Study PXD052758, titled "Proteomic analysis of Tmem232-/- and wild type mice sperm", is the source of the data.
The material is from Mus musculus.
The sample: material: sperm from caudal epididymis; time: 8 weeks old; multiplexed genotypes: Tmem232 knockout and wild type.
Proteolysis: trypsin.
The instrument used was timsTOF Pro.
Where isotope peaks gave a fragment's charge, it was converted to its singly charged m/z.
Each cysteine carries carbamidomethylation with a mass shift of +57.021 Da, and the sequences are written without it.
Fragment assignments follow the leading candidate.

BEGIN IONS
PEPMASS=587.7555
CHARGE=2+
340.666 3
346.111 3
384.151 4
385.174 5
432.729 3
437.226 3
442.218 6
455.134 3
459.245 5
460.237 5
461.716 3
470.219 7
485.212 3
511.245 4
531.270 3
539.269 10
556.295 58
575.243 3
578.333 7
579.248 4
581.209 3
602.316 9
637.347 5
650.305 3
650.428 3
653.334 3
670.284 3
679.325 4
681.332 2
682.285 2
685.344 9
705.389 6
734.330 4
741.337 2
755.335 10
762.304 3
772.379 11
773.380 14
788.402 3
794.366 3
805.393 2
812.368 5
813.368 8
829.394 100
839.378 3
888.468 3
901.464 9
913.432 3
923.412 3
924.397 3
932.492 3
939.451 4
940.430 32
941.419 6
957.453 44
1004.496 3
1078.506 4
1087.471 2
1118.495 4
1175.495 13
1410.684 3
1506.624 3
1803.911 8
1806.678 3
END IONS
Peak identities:
* 442.22 = y3-17
* 459.25 = y3
* 470.22 = y8-18^2
* 539.27 = y4-17
* 556.30 = y4
* 579.25 = prec-17^2
* 685.34 = y5
* 755.34 = y6-17
* 772.38 = y6
* 812.37 = y7-17
* 829.39 = y7
* 939.45 = y8-18
* 940.43 = y8-17
* 957.45 = y8
Best match: GCQGSEPHFR
ID confidence: secure
Chemical formula: C48H71N17O16S | Mass error: -1.8 ppm | Share of listed intensity explained: 59% | Bonds covered: 6 of 9 | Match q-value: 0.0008 | Cleavage: one end was not made by the enzyme | Residues whose order the peaks leave open: G1-C2, H8-R10